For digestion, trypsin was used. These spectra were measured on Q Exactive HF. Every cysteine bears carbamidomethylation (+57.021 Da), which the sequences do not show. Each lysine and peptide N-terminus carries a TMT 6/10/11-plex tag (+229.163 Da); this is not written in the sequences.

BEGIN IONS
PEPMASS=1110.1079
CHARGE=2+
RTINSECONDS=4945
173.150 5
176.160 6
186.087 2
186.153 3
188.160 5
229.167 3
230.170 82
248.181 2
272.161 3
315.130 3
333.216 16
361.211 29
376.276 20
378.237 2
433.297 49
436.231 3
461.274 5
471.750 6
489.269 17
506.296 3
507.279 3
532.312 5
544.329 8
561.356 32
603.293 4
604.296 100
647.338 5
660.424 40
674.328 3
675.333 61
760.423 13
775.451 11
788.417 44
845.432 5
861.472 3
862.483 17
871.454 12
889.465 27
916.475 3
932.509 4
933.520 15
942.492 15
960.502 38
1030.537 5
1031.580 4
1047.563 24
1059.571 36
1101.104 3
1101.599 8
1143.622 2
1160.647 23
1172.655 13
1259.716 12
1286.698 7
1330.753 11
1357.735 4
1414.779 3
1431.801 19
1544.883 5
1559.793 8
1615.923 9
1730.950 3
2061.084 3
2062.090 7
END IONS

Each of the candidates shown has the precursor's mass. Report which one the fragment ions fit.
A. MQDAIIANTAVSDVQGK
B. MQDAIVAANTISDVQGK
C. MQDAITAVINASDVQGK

Candidate C, MQDAITAVINASDVQGK. Ion types: b and y; matched: 17 for A, 18 for B and 27 for C.

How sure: 99%
Ions assigned: 376.276 y1 +K, 433.297 y2 +G, 561.356 y3 +Q, 660.424 y4 +V, 775.451 y5 +D, 862.483 y6 +S, 933.520 y7 +A, 1047.563 y8 +N, 1160.647 y9 +I, 1259.716 y10 +V, 1330.753 y11 +A, 1431.801 y12 +T, 1544.883 y13 +I, 1615.923 y14 +A, 1730.950 y15 +D, 361.211 b1 +M, 489.269 b2 +Q, 604.296 b3 +D, 675.333 b4 +A, 788.417 b5 +I, 889.465 b6 +T, 960.502 b7 +A, 1059.571 b8 +V, 1172.655 b9 +I, 1286.698 b10 +N, 1357.735 b11 +A, 1559.793 b13 +SD, 544.329 y3-NH3, 1030.537 y8-NH3, 1143.622 y9-NH3, 1414.779 y12-NH3, 871.454 b6-H2O, 942.492 b7-H2O, 333.216 a1, 461.274 a2, 647.338 a4, 760.423 a5, 861.472 a6, 932.509 a7, 1031.580 a8, 1101.104 p-H2O 2+, 1101.599 p-NH3 2+, 186.087 internal NA, 272.161 internal TAV, 315.130 internal QDA, 230.170 intact tag